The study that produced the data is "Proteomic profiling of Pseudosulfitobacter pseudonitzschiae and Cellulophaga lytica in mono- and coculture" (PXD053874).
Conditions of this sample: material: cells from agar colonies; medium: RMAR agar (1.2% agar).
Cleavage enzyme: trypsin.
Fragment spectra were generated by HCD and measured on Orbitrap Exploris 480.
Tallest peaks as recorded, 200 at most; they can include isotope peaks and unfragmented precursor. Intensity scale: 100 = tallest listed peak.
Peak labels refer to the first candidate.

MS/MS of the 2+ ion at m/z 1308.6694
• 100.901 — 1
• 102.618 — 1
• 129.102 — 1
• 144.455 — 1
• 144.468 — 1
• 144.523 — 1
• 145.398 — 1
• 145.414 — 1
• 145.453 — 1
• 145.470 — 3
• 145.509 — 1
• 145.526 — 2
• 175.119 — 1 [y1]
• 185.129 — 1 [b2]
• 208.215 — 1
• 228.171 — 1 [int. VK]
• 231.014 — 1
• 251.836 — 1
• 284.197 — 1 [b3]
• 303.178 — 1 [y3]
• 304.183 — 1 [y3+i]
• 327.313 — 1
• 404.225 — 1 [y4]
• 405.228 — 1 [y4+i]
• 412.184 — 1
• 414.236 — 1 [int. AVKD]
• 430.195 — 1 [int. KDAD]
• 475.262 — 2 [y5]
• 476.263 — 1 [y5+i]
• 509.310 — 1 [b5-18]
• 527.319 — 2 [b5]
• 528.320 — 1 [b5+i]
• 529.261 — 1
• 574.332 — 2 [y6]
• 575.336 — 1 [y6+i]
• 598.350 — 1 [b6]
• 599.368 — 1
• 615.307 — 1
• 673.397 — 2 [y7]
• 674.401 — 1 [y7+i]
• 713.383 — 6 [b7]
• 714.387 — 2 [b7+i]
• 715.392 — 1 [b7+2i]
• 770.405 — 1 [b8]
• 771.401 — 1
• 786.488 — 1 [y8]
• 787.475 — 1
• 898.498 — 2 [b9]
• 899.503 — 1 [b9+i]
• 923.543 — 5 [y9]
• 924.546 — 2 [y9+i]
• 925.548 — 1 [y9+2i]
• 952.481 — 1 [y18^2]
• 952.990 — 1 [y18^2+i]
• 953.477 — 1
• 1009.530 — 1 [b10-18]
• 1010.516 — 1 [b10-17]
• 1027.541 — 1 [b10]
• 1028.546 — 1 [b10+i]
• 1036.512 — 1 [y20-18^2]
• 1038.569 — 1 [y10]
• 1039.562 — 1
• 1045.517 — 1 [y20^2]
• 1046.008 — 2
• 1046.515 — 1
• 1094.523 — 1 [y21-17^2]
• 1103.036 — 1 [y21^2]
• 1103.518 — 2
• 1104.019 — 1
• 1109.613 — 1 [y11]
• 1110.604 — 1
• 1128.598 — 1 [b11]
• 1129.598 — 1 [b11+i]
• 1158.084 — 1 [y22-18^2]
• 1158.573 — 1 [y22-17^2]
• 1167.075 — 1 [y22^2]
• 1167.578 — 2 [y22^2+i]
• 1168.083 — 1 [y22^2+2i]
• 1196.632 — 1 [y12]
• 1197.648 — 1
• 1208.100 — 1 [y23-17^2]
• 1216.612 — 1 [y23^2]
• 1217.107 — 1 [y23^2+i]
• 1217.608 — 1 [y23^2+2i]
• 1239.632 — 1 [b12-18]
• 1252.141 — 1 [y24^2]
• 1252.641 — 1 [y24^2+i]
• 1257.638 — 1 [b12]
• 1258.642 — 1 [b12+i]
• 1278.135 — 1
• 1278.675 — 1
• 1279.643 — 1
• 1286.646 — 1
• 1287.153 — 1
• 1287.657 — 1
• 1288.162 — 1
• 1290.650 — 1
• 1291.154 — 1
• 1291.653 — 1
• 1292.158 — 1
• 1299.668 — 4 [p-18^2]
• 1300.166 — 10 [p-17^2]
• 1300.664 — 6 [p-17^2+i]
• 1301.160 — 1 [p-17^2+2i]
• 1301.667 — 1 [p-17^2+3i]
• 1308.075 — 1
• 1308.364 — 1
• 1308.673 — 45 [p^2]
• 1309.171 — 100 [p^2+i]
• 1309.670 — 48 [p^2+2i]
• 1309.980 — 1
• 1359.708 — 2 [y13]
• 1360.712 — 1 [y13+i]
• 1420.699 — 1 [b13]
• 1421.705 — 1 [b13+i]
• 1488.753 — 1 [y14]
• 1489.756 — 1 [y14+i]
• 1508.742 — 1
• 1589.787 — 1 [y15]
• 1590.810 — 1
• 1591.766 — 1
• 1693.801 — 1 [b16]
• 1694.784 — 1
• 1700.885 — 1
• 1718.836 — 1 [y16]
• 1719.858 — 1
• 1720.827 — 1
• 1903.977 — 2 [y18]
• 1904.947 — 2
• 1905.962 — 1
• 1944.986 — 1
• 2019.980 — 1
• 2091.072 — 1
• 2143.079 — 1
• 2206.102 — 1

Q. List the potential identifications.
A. IAVKDADGKETEYSADHIVVATGAR
Match confidence: 99%
Runners-up: none